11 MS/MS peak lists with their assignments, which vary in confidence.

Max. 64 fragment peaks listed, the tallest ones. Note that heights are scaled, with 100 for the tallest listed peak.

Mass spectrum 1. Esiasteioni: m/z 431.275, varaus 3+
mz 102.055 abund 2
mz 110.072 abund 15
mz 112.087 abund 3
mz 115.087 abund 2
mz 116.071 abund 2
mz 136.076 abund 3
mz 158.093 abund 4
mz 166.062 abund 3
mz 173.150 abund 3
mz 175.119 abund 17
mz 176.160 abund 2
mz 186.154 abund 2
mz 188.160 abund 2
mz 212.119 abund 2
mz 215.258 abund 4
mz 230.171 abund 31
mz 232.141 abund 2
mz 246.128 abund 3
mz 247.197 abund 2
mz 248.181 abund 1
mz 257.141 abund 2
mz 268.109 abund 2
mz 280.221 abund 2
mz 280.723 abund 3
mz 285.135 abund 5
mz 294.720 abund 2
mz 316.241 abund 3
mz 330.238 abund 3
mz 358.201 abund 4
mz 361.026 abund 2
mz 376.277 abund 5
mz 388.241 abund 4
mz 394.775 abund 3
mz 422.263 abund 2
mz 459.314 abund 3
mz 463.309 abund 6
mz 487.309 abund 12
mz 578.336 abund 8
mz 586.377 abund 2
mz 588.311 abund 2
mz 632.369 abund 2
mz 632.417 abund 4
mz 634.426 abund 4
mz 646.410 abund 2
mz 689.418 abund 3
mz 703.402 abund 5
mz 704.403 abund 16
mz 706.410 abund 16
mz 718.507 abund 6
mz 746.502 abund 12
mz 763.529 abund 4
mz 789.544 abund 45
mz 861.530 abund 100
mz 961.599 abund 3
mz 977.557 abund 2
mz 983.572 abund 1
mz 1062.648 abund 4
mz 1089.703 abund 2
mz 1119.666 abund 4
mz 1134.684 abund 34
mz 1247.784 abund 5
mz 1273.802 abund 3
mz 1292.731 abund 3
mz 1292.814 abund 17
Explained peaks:
| m/z | ion |
|---|---|
| 230.171 | tag ion |
| 175.119 | y(1) |
| 487.309 | b(3) |
| 388.241 | b(2) |
| 158.093 | y(1)-NH3 |
| 459.314 | a(3) |
| 961.599 | y(7) |
| 689.418 | y(4)-NH3 |
| 112.087 | Imm-R-NH3 |
| 586.377 | b(4) |
| 646.410 | precursor^2 |
Best hit: [+229.1629]-TGVVSSK[+229.1629]R
Match probability: 80%

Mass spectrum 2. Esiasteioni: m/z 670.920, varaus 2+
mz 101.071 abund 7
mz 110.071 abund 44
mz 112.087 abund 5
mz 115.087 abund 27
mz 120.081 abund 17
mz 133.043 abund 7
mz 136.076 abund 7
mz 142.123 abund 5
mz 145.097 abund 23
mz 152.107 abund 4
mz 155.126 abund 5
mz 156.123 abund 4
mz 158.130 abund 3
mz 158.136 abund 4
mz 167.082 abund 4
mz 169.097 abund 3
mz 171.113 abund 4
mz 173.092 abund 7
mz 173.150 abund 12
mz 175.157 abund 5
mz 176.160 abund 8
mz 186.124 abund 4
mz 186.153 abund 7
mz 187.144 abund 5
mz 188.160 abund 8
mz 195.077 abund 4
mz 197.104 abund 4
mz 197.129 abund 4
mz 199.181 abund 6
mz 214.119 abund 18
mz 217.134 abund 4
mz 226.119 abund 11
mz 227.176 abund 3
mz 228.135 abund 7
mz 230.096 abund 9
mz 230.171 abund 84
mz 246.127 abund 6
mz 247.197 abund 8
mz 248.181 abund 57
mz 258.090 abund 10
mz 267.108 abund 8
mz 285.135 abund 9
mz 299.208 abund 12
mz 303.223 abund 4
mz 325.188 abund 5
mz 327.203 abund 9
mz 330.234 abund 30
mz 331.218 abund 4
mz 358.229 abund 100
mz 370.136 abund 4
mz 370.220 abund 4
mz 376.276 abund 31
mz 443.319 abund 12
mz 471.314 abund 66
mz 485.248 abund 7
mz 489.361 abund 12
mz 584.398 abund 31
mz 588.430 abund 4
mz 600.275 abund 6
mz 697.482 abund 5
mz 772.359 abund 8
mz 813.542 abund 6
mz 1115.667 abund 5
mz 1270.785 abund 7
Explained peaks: nothing assigned
Best hit: not identified

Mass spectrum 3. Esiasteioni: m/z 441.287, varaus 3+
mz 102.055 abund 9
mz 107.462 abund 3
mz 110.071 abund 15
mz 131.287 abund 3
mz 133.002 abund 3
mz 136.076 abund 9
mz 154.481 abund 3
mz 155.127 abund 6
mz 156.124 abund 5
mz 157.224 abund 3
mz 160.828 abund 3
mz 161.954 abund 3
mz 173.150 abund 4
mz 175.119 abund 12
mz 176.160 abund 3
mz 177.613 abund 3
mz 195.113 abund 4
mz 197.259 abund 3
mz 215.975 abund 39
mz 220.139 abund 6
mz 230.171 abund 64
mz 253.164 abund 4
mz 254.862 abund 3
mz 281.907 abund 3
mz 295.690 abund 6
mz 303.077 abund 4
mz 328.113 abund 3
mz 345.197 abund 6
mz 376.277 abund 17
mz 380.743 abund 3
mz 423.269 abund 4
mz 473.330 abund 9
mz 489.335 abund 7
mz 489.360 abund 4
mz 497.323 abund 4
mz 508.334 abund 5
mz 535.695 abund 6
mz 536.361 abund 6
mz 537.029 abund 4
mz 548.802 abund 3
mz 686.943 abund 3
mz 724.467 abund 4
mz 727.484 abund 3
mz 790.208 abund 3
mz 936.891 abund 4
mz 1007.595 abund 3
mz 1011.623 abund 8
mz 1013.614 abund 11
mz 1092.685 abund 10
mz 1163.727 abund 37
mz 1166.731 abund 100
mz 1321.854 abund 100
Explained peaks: nothing assigned
Best hit: unassigned

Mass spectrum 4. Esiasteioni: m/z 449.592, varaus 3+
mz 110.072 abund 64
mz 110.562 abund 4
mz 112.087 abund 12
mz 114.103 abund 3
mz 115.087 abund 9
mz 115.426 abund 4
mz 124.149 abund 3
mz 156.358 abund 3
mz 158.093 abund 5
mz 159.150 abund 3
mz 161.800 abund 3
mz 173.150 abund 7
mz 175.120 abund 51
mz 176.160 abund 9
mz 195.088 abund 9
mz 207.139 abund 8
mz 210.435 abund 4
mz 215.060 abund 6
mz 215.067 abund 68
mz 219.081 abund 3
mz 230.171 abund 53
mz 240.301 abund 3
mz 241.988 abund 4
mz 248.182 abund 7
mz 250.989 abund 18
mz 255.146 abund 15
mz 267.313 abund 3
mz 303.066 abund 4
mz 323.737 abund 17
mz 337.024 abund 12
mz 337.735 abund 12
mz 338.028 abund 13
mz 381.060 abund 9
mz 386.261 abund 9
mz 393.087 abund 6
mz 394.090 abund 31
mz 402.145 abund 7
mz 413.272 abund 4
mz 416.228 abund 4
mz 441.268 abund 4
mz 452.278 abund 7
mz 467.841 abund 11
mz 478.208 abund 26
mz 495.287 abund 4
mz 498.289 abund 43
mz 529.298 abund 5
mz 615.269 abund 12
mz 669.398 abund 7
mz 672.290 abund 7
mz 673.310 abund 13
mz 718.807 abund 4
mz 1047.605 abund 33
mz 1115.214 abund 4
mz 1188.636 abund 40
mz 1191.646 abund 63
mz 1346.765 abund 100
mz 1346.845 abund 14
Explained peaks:
| m/z | ion |
|---|---|
| 1346.765 | precursor |
| 230.171 | tag ion |
| 175.120 | y(1) |
| 255.146 | y(2)-NH3 |
| 673.310 | y(6) |
| 112.087 | Imm-R-NH3 |
| 337.735 | b(2)^2 |
| 386.261 | b(3)^2 |
| 158.093 | y(1)-NH3 |
| 529.298 | b(6)-H2O^2 |
| 416.228 | y(4) |
Best hit: [+229.1629]-SK[+229.1629]PC[+57.0215]GSPR
Match probability: 60%

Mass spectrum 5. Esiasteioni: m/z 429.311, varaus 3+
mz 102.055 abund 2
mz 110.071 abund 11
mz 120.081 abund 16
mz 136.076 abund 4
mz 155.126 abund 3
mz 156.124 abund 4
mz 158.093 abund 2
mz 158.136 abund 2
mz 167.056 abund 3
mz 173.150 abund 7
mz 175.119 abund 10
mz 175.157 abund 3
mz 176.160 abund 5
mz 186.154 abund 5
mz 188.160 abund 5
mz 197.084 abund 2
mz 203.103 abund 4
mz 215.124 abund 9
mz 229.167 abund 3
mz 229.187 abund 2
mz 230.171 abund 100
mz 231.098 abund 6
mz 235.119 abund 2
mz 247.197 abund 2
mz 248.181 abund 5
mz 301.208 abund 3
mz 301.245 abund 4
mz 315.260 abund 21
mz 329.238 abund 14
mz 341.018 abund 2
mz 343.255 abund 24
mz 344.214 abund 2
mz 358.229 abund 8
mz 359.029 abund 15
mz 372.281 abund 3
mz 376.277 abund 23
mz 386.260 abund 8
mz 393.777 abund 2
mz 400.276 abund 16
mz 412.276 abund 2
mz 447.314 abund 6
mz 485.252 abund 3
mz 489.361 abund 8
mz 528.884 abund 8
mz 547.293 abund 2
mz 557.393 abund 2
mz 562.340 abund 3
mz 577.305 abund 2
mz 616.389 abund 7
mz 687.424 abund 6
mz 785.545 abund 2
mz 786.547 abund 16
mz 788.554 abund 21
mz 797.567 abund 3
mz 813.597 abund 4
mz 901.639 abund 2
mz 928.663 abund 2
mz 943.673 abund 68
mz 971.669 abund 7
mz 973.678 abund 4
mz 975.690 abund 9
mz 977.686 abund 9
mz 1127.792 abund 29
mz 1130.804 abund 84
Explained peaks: nothing assigned
Best hit: no confident match

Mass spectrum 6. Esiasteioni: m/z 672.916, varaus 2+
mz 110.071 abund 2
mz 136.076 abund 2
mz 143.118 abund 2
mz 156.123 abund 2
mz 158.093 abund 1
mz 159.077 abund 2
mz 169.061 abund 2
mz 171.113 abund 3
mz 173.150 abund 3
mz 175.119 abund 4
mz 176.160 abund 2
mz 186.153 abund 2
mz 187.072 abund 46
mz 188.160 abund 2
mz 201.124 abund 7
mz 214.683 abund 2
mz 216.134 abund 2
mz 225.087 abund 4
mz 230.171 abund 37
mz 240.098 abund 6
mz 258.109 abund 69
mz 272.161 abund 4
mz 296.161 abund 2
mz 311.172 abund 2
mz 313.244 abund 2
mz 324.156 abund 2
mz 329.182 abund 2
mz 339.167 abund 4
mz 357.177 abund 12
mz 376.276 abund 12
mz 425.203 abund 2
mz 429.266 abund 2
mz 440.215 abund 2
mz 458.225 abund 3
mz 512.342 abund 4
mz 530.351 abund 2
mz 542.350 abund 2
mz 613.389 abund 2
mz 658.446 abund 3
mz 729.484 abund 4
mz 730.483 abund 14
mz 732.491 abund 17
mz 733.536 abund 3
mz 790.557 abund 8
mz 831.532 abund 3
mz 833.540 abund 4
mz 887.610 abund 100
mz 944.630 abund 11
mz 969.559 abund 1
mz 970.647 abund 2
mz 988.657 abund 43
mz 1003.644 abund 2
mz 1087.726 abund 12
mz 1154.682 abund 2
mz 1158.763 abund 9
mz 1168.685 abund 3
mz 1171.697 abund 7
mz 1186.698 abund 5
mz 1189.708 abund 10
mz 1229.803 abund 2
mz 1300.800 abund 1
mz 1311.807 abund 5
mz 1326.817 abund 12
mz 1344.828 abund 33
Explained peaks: nothing assigned
Best hit: unknown

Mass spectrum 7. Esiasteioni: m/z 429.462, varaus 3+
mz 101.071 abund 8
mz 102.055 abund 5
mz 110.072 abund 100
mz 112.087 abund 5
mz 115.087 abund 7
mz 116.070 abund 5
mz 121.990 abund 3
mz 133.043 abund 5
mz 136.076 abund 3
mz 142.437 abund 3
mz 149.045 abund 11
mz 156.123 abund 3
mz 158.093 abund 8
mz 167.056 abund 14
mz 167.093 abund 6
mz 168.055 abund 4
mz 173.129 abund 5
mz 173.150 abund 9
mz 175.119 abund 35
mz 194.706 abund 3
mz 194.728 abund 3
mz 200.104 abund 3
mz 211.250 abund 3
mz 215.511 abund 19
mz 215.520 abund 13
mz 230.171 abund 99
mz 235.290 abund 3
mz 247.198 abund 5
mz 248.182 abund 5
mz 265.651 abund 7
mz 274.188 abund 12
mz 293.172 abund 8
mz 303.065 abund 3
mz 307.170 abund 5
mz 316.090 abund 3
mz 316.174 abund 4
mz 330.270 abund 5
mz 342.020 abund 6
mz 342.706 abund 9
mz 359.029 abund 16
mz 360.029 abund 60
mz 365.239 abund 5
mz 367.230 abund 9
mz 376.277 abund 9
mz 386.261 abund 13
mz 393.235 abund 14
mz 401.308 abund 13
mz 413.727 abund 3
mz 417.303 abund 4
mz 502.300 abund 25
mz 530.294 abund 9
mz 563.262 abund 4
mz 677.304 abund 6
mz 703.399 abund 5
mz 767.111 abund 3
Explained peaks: nothing assigned
Best hit: unknown

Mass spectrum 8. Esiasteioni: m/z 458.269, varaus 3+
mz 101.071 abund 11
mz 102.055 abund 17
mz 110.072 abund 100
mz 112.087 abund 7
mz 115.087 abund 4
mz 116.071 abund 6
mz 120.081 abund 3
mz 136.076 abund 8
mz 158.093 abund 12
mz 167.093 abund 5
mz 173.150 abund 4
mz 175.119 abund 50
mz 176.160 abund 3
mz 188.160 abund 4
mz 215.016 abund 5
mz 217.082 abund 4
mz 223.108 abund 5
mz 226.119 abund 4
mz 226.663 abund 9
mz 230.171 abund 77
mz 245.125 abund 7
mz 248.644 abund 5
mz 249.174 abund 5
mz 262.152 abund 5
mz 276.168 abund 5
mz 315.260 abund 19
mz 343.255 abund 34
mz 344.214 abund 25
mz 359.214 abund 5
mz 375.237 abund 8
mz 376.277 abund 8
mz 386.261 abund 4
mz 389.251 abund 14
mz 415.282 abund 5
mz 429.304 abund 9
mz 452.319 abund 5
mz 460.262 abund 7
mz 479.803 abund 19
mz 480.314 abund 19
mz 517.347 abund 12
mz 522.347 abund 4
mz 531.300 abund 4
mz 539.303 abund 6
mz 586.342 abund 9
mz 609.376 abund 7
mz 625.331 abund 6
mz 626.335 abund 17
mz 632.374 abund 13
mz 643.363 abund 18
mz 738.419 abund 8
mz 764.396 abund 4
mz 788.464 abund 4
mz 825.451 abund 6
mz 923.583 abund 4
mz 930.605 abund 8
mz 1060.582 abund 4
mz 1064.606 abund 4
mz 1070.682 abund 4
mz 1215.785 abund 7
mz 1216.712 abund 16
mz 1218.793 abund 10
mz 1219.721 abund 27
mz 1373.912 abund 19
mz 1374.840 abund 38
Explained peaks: nothing assigned
Best hit: no peptide assigned

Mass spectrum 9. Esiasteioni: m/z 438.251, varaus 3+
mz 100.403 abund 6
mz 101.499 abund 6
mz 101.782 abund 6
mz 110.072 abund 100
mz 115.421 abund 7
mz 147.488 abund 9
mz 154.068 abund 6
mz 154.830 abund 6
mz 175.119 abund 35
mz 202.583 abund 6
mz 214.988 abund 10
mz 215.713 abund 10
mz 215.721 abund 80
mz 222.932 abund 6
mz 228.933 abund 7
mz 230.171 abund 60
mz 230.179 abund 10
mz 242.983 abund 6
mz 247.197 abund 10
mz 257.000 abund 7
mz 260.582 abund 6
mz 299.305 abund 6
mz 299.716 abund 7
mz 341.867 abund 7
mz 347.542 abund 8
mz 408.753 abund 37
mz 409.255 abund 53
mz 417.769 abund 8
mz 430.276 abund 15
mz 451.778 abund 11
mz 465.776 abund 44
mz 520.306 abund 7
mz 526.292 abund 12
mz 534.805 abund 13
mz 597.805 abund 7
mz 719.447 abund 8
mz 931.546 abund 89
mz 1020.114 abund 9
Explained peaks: nothing assigned
Best hit: no confident match

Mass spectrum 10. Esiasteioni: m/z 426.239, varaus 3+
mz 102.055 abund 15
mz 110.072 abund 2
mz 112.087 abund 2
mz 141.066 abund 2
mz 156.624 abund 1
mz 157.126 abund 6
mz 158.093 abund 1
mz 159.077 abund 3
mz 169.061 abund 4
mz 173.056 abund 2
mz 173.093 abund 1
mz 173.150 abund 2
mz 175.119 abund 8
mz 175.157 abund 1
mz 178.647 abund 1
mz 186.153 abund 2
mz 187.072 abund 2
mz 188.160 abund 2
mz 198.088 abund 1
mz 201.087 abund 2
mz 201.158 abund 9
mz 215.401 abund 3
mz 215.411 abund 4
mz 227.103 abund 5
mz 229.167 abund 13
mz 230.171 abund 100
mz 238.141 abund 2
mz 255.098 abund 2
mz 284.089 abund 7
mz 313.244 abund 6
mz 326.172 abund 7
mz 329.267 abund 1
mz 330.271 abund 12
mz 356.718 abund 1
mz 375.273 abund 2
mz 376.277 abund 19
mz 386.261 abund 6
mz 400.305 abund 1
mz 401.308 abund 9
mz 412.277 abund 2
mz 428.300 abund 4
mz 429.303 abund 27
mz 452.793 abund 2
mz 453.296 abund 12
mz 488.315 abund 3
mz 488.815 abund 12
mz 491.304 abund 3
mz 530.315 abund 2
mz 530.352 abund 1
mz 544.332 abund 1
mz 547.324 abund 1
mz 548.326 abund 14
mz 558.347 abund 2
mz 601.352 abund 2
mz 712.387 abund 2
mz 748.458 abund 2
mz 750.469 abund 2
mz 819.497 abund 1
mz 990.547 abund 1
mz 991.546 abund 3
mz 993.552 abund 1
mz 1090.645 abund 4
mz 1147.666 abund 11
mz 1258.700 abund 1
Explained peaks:
| m/z | ion |
|---|---|
| 230.171 | tag ion |
| 376.277 | y(1) |
| 102.055 | a(1) |
| 1147.666 | y(9) |
| 284.089 | b(3)-H2O |
| 169.061 | b(2)-H2O |
| 1090.645 | y(8) |
| 488.315 | y(7)^2 |
| 159.077 | a(2) |
| 187.072 | b(2) |
| 452.793 | y(6)^2 |
| 112.087 | Imm-R-NH3 |
Best hit: [+42.0106]-SGDATRTLGK[+229.1629]
Match probability: 60%

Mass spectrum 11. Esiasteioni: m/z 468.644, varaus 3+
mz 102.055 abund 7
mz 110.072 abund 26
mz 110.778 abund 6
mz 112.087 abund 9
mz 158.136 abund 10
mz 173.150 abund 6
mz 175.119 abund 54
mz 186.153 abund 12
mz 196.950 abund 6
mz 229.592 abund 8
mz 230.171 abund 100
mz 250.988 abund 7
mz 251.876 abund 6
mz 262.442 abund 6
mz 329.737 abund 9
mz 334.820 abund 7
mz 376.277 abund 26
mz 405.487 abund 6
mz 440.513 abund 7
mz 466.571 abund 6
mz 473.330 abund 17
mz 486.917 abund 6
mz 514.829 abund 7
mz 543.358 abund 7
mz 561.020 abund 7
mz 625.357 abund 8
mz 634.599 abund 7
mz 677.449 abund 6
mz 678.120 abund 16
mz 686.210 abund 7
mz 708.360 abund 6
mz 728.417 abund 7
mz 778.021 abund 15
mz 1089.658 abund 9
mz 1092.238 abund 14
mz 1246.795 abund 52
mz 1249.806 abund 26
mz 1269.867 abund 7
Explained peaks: nothing assigned
Best hit: unassigned

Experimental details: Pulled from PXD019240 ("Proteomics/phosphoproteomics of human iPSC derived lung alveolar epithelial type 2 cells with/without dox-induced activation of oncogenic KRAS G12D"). Sample: Homo sapiens. The enzyme used for digestion was trypsin. Instrument used: Q Exactive HF-X. These are deconvoluted peaks, so an ion of higher charge, the precursor included, can appear at its 1+ m/z.